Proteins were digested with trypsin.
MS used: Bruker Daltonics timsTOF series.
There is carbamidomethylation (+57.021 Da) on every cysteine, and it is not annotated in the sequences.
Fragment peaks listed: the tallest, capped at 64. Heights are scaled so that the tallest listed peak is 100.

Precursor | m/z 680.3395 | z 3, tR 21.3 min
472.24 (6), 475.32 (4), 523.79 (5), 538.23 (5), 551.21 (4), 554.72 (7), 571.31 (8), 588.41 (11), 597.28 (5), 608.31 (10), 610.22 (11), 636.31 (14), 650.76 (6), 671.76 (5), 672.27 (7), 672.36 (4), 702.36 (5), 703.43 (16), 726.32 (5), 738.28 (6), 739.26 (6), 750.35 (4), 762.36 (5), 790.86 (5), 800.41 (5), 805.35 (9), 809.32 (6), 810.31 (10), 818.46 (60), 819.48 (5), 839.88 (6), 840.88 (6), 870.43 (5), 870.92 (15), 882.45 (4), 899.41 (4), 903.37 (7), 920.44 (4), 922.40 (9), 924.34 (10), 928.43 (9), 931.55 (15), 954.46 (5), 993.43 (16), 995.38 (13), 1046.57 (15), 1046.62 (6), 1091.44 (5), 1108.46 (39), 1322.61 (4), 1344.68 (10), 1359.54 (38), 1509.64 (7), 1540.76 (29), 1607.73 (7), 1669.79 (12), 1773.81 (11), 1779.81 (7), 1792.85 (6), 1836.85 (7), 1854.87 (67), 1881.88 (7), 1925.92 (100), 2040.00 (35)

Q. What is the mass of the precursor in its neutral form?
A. 2037.997 Da, calculated as (m/z − 1.00728) × 3.

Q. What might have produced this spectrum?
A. IANAEHNDGADIDDLKVTK, secure, 99%

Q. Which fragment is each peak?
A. int DDLK = 472.24; y4 = 475.32; y9^2+ = 523.79; y5 = 588.41; a6 = 608.31; b6 = 636.31; y13^2+ = 702.36; y6 = 703.43; b7 = 750.35; y14-NH3^2+ = 762.36; y7 = 818.46; y16^2+ = 870.92; b9 = 922.40; y8 = 931.55; y18-H2O^2+ = 954.46; b10 = 993.43; y9 = 1046.57; b11-NH3 = 1091.44; b11 = 1108.46; y14 = 1540.76; y15 = 1669.79; b17-H2O = 1773.81; y17-H2O = 1836.85; y17 = 1854.87; y18 = 1925.92

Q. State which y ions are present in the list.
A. y4, y5, y6, y7, y8, y9, y13, y14, y15, y16, y17 and y18.

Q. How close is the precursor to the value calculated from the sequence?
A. The calculated value is m/z 680.3395, and the resulting error is 0.0 ppm.

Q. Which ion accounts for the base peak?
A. Ion y18 is the peak at m/z 1925.92: the last 18 residues (ANAEHNDGADIDDLKVTK), charge 1+.

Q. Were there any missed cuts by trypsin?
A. Uncut after K16; total 1.